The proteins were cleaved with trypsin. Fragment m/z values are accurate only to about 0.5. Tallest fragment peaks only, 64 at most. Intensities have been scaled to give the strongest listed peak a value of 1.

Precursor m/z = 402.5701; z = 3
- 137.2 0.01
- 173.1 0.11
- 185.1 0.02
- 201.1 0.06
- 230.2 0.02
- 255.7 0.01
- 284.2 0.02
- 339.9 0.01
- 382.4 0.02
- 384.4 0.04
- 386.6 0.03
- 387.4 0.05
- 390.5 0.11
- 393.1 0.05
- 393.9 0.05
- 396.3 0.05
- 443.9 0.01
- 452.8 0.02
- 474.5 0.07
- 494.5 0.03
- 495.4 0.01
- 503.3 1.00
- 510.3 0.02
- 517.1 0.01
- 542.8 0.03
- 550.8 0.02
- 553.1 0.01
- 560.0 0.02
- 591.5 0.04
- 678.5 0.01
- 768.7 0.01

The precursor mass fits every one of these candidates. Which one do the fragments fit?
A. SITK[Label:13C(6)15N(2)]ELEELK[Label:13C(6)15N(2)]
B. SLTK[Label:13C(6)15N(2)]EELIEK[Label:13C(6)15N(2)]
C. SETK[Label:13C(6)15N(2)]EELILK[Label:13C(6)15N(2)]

Choose B, SLTK[Label:13C(6)15N(2)]EELIEK[Label:13C(6)15N(2)].

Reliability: very strong, 99%
Matched peaks: a2 173.1 | b2 201.1 | b7-H2O 2+ 396.3 | y8 2+ 503.3 | y4 510.3